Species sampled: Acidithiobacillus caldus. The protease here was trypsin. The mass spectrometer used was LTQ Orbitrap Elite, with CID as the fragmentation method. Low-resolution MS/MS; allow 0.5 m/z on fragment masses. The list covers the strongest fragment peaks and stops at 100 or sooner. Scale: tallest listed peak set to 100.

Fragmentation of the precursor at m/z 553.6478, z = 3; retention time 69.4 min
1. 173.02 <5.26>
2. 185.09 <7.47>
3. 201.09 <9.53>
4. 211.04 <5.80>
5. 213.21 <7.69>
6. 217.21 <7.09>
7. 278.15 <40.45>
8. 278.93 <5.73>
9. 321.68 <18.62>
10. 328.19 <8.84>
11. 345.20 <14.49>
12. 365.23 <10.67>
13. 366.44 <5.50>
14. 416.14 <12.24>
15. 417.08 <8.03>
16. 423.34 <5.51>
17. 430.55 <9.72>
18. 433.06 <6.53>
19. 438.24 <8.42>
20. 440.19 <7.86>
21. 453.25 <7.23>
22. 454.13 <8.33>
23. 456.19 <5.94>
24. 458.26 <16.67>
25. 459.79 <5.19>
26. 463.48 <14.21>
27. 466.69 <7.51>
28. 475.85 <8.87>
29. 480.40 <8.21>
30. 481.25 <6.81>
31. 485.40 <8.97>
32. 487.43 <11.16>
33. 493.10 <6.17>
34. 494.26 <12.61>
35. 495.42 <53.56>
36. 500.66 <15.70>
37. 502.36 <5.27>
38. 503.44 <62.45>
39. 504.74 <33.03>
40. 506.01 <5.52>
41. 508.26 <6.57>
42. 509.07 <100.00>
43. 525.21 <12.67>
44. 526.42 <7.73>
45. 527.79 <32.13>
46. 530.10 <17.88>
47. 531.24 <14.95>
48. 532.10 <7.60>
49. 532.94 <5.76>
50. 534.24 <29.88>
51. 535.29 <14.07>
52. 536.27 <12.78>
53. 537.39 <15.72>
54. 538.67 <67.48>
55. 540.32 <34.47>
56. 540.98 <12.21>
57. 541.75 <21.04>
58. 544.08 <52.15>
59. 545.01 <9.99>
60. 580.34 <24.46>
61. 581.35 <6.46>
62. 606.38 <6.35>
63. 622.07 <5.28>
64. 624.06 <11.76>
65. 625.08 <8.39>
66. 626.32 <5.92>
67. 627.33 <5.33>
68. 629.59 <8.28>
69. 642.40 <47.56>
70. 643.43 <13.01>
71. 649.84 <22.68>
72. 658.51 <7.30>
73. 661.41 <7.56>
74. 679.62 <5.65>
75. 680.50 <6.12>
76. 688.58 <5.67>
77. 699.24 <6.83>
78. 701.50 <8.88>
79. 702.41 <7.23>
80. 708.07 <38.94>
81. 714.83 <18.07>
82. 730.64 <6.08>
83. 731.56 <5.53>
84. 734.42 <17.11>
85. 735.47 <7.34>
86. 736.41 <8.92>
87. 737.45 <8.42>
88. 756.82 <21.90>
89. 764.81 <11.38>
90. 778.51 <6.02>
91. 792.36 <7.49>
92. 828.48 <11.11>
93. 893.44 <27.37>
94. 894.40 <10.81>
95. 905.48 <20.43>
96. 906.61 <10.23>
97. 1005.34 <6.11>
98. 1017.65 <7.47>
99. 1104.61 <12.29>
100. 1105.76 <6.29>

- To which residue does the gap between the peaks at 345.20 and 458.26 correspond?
  The spacing comes out at 113.06. That corresponds to leucine or isoleucine (L/I), residue mass 113.08.

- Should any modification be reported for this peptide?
  No, none to report.

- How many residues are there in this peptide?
  15 amino acid residues.

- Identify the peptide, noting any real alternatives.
  * MLVHVPGPWSPLLGR, 0.99

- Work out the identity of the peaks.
  y3	345.20
y4	458.26
y5^2	278.15
y6	642.40
y6^2	321.68
y7	828.48
y8^2	463.48
y10^2	540.32
y13^2	708.07
y14^2	764.81
b5	580.34
b7	734.42
b8^2	416.14
b9	1017.65
b9^2	509.07
b10	1104.61
b13^2	714.83
y3-NH3	328.19
y5-H2O	537.39
b10-H2O^2	544.08
a2	217.21
b5 M+1	581.35
y6 M+1	643.43
b7 M+1	735.47
b10 M+1	1105.76

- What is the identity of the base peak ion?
  m/z 509.07 is labelled b9^2, which refers to the first 9 residues (MLVHVPGPW), charge 2+.

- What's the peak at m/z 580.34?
  Ion b5 is the peak at m/z 580.34: the first 5 residues (MLVHV), charge 1+.

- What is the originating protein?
  Cytochrome o ubiquinol oxidase subunit I (BAE30_15260, A0A1E7YS92), residues 1 to 15; number of other genes with the same peptide: 2.